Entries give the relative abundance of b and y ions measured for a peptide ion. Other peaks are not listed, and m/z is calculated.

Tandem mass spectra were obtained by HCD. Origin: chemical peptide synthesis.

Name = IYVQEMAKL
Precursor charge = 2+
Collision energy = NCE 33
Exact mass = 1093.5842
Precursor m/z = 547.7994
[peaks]
132.102,48 y1
260.197,33 y2
277.155,78 b2
331.234,19 y3
376.223,6 b3
409.726,3 y7++
462.274,21 y4
591.317,28 y5
633.324,3 b5
719.376,37 y6
818.444,100 y7
981.507,50 y8
$$$$

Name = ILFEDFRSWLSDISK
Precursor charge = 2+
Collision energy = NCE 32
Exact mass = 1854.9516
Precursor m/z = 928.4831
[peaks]
147.113,31 y1
227.175,38 b2
234.145,100 y2
347.229,31 y3
462.256,15 y4
549.288,31 y5
619.830,23 y10++
662.372,8 y6
677.344,4 y11++
741.865,4 y12++
755.372,19 b12++
815.399,35 y13++
871.941,19 y14++
921.483,12 b7
935.483,4 y8
1008.515,4 b8
1194.594,15 b9
1238.653,19 y10
1307.678,27 b10
1353.680,4 y11
1509.737,69 b12
1622.821,15 b13
1629.791,12 y13
$$$$

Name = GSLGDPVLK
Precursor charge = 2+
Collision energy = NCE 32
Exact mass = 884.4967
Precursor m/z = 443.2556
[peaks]
145.061,12 b2
147.113,17 y1
258.145,1 b3
260.197,34 y2
315.166,1 b4
359.265,3 y3
371.229,4 y7++
456.318,100 y4
571.345,11 y5
626.314,1 b7
628.366,95 y6
741.451,23 y7
$$$$

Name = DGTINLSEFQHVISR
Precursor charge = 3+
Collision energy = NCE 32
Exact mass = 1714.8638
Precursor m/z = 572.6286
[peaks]
173.056,10 b2
175.119,8 y1
262.151,19 y2
274.103,50 b3
306.185,9 y5++
370.214,2 y6++
375.235,31 y3
387.187,1 b4
443.748,20 y7++
474.303,27 y4
508.270,13 y8++
551.786,100 y9++
608.328,57 y10++
611.362,47 y5
614.314,3 b6
665.349,89 y11++
721.891,24 y12++
727.867,2 b13++
739.421,27 y6
772.415,2 y13++
886.489,36 y7
1015.532,18 y8
1102.564,48 y9
1215.648,5 y10
1329.691,1 y11
$$$$